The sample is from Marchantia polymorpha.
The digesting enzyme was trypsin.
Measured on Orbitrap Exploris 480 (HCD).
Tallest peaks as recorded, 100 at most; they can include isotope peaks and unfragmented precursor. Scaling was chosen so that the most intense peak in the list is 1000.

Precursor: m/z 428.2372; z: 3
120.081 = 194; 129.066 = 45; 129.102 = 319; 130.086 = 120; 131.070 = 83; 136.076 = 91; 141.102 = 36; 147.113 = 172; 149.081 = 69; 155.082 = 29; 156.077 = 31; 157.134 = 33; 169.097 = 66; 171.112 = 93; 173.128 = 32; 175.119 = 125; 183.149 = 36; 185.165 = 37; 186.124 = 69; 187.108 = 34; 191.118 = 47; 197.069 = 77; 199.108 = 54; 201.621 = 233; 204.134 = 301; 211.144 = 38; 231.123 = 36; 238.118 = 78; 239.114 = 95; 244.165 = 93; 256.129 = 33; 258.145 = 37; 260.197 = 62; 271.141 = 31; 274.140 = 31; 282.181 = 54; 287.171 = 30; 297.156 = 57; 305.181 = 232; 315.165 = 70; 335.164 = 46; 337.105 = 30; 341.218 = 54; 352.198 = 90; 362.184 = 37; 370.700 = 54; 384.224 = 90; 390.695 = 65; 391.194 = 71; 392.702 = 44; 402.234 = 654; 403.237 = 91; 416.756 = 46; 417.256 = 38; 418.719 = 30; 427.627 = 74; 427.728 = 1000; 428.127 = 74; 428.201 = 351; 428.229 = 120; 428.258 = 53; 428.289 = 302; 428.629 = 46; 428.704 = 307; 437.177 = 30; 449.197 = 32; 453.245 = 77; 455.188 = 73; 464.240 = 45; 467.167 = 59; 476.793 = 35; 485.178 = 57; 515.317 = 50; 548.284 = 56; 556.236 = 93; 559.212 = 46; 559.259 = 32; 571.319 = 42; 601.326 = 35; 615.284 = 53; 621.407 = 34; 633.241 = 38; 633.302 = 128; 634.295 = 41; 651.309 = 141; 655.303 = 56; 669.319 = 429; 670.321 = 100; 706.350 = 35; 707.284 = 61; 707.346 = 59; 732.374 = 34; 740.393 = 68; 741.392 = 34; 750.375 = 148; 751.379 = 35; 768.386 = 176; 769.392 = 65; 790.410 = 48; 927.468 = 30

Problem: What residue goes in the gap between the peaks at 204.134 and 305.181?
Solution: Observed 101.047, residue mass 101.048, matched to threonine (T).

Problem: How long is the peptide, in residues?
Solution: 12 residues long.

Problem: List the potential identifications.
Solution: ITHTTDVLPTGK - 0.99

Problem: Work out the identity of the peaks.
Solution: 147.113 [y1]; 204.134 [y2]; 305.181 [y3]; 402.234 [y4]; 201.621 [y4^2+]; 515.317 [y5]; 352.198 [b3]; 453.245 [b4]; 669.319 [b6]; 335.164 [b6^2+]; 768.386 [b7]; 129.102 [y1-H2O]; 130.086 [y1-NH3]; 186.124 [y2-H2O]; 187.108 [y2-NH3]; 287.171 [y3-H2O]; 384.224 [y4-H2O]; 651.309 [b6-H2O]; 750.375 [b7-H2O]; 740.393 [a7]; 171.112 [int PT-CO]; 183.149 [int LP-CO]; 199.108 [int PT]; 211.144 [int LP]; 238.118 [int PTG-H2O]; 239.114 [int TH]; 256.129 [int PTG]; 455.188 [int HTTD]; 403.237 [y4 isotope]; 670.321 [b6 isotope]; 741.392 [a7 isotope]; 751.379 [b7-H2O isotope]; 769.392 [b7 isotope]

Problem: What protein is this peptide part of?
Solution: Uncharacterized protein (AXG93_1130s1070, A0A176VG28), residues 360 to 371.